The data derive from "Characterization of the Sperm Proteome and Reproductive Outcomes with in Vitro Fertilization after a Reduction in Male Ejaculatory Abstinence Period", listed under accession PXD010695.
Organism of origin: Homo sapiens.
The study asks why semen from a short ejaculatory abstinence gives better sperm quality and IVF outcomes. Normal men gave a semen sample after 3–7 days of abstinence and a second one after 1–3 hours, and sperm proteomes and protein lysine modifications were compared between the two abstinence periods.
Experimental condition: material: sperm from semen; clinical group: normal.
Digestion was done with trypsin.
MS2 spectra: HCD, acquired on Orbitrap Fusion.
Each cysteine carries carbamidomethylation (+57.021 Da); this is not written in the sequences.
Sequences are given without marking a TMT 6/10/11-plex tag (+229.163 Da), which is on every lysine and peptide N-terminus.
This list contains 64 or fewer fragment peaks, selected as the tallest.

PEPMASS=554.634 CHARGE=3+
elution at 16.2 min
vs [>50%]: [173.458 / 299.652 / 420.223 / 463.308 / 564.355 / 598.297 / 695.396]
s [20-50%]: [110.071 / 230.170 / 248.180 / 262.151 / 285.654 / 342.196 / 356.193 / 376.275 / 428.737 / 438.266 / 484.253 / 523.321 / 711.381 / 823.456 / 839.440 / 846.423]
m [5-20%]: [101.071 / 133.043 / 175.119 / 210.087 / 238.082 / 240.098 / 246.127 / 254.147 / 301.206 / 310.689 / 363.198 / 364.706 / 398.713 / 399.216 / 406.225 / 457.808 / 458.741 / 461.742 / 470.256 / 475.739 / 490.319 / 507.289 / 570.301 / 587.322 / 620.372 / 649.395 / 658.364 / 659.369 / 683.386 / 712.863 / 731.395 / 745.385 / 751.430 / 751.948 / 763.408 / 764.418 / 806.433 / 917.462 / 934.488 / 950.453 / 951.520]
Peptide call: AHCIQQMTSK [very strong, 99%]
Intensity explained: 59%; Backbone bonds with an ion: 9 of 9; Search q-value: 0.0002; Taxon: Homo sapiens; Neutral mass: 1660.880 Da; Order not fixed by the main ion series: none
Identified fragments:
m/z 376.275: y1+
m/z 463.308: y2+
m/z 564.355: y3+
m/z 695.396: y4+
m/z 823.456: y5+
m/z 951.520: y6+
m/z 301.206: b1+
m/z 438.266: b2+
m/z 598.297: b3+
m/z 299.652: b3++
m/z 711.381: b4+
m/z 356.193: b4++
m/z 839.440: b5+
m/z 420.223: b5++
m/z 484.253: b6++
m/z 806.433: y5-NH3+
m/z 934.488: y6-NH3+
m/z 475.739: b6-NH3++
m/z 570.301: a3+
m/z 683.386: a4+
m/z 101.071: immonium Q
m/z 110.071: immonium H
m/z 133.043: immonium C(cam)
m/z 230.170: whole tag